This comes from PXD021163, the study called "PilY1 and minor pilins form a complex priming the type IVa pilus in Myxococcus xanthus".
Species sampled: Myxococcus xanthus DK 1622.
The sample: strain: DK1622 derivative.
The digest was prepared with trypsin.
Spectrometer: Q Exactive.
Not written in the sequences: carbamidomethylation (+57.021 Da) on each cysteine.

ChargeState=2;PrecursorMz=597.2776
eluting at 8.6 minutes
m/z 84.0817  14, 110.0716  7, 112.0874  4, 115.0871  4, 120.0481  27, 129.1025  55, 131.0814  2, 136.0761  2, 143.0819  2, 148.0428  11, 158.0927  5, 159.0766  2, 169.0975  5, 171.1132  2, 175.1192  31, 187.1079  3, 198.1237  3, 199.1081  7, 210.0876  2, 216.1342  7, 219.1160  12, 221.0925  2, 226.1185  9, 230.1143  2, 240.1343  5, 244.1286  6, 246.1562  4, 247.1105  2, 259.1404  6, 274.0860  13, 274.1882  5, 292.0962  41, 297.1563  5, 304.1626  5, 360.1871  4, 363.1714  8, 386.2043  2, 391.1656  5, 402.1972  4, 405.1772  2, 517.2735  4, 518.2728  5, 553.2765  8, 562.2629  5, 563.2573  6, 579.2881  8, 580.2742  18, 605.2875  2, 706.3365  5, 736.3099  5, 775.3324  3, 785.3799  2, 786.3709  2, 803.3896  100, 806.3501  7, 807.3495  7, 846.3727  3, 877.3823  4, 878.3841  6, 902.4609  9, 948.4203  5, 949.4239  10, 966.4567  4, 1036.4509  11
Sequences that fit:
- GSM(ox)VPTATEER [confident]
Mods: oxidation on M3; Molecular formula: C47H80N14O20S; Error: +1.0 ppm; From protein: Type III secretion apparatus lipoprotein, YscJ/HrcJ family (MXAN_2439, Q1D9L4); Position in protein: 96-106; Organism: Myxococcus xanthus
Marked peaks:
803.3896: y(7)
292.0962: b(3)
175.1192: y(1)
274.0860: b(3)-H2O
902.4609: y(8)
363.1714: a(4)
391.1656: b(4)
158.0927: y(1)-NH3
304.1626: y(2)
706.3365: y(6)
112.0874: immonium R-NH3
402.1972: y(7)(2+)
786.3709: y(7)-NH3
605.2875: y(5)
785.3799: y(7)-H2O